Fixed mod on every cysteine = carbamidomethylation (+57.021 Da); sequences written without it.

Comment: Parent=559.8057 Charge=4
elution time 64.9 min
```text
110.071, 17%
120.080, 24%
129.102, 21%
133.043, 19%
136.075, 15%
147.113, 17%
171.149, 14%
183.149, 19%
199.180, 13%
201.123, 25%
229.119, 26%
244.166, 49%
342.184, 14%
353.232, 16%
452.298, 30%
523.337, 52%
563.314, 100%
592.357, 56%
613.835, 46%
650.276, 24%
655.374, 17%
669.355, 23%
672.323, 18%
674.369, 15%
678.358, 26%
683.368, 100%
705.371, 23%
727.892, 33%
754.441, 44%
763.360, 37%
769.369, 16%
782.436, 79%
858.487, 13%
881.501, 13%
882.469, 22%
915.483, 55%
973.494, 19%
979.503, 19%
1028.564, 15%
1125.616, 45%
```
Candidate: RPVVACVVETPLGEEDKLPK - confident
Mods: only the fixed ones; Chemical formula: C98H166N26O31S; Calculated mass: 2235.1933 Da; Mass error: +0.2 ppm; Intensity explained: 70%; Backbone bonds with an ion: 12 of 19; Source protein: Glycogen debranching enzyme (TGME49_226910, S8EXR5); Protein positions: 68-87; Observed mass: 2235.194 Da
Fragment annotation: 129.102: y(1)-H2O+, 133.043: immonium C(cam), 147.113: y(1)+, 201.123: int VE-CO, 229.119: int VE, 244.166: y(2)+, 342.184: b(6)++, 353.232: b(3)+, 452.298: b(4)+, 523.337: b(5)+, 563.314: y(10)++, 613.835: y(11)++, 655.374: a(6)+, 669.355: y(12)-H2O++, 678.358: y(12)++, 683.368: b(6)+, 727.892: y(13)++, 754.441: a(7)+, 782.436: b(7)+, 881.501: b(8)+, 915.483: y(8)+, 1028.564: y(9)+, 1125.616: y(10)+

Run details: Biological source: Toxoplasma gondii ME49. Sample details: strain: ME49; extract: in-gel tryptic digest. The peptides result from digestion with trypsin. Which instrument? Orbitrap Eclipse.